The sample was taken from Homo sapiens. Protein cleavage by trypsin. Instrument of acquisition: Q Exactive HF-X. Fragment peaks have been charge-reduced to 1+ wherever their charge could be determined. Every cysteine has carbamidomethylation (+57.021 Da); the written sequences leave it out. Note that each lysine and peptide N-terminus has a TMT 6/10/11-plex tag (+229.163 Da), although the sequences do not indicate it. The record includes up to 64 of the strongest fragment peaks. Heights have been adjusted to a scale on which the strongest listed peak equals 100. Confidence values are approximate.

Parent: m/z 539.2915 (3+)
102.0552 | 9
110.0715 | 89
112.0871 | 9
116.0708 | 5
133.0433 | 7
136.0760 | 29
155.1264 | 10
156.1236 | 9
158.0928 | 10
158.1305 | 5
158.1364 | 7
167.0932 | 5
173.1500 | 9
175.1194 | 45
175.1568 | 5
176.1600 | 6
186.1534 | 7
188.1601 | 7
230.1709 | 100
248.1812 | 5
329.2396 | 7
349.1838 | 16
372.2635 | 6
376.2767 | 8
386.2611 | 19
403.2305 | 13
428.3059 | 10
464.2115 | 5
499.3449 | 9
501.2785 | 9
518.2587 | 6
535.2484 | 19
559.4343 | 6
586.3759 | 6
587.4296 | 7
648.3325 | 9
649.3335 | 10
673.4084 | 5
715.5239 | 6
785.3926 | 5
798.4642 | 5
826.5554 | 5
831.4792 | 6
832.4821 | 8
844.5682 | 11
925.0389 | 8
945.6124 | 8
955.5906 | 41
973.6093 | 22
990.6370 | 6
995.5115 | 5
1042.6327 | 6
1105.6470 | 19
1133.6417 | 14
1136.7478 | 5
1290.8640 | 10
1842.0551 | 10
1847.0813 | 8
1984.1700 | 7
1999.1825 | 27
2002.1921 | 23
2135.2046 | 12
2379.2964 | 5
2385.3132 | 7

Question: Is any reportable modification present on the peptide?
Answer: No modification to report.

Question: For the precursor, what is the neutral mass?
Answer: By the relation M = (m/z − 1.00728) × 3, M is 1614.853 Da.

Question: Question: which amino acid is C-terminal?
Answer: The residue is arginine (R).

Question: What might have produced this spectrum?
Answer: {"VVASSTGHLADSSR": 0.99}

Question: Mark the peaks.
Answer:
m/z 175.12: y1
m/z 349.18: y3
m/z 464.21: y4
m/z 535.25: y5
m/z 648.33: y6
m/z 785.39: y7
m/z 329.24: b1
m/z 428.31: b2
m/z 499.34: b3
m/z 586.38: b4
m/z 673.41: b5
m/z 831.48: b7
m/z 158.09: y1-NH3
m/z 110.07: imm(H)
m/z 112.09: imm(R-NH3)
m/z 230.17: cleaved tag

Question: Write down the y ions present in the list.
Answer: y1, y3, y4, y5, y6 and y7.